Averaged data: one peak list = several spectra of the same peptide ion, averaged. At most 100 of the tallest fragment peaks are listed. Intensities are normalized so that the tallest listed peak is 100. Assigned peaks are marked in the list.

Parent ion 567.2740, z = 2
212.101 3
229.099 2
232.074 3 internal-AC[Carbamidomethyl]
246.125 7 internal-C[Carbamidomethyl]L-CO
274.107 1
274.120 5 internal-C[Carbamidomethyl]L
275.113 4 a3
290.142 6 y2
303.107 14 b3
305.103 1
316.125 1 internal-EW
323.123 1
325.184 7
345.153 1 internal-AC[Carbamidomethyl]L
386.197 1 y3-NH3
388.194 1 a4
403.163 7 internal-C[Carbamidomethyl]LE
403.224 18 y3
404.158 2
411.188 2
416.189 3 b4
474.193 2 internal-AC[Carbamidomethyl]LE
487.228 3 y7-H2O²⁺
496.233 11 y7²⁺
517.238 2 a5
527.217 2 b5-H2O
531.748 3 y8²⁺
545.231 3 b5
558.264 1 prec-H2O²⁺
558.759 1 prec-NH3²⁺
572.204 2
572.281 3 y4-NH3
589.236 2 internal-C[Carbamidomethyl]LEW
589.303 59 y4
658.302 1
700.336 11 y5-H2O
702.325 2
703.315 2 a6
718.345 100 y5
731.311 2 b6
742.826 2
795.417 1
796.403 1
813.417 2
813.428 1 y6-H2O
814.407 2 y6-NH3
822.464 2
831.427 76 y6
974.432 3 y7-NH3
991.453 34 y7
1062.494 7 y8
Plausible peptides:
- AAC[Carbamidomethyl]LEWLDR	near certain
Mods: carbamidomethylation on C3 | Chemical formula: C49H76N14O15S | Residues whose order the peaks leave open: D8-R9

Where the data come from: The biological material was derived from Zea mays. Fragmentation = CID.